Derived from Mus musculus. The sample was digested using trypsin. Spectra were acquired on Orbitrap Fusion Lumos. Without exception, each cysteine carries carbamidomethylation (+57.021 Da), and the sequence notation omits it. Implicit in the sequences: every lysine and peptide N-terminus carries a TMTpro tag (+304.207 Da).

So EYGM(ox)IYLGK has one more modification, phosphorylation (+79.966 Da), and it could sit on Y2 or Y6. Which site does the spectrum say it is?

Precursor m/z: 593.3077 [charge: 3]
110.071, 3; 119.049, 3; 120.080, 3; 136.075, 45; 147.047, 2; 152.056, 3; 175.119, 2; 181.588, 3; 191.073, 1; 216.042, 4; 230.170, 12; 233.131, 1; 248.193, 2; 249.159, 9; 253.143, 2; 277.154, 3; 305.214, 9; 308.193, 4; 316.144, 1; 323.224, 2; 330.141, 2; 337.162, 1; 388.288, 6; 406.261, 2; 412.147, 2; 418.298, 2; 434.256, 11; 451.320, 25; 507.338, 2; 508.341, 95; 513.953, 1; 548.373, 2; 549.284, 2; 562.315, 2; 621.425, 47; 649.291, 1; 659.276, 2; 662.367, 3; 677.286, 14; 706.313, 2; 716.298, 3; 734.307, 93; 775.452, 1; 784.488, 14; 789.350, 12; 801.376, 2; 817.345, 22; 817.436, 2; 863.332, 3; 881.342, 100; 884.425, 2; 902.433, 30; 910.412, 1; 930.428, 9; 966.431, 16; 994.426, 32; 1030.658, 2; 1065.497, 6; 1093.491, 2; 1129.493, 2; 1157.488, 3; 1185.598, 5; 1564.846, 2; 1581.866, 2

Placement on Y2 fits b3 at 734.307, b4 at 881.342 and b5 at 994.426; placement on Y6 does not. Site assignment: Y2 (EY(ph)GM(ox)IYLGK).

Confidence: 99%
Explained peaks:
m/z 136.075: imm(Y)
m/z 216.042: imm(Y(ph))
m/z 249.159: int. IY-28
m/z 277.154: int. IY
m/z 305.214: tag ion
m/z 406.261: a1
m/z 434.256: b1
m/z 451.320: y1
m/z 508.341: y2
m/z 621.425: y3
m/z 649.291: a2
m/z 659.276: b2-18
m/z 677.286: b2
m/z 706.313: a3
m/z 716.298: b3-18
m/z 734.307: b3
m/z 784.488: y4
m/z 817.345: b4-64
m/z 863.332: b4-18
m/z 881.342: b4
m/z 930.428: b5-64
m/z 966.431: a5
m/z 994.426: b5
m/z 1093.491: b6-64
m/z 1129.493: a6
m/z 1157.488: b6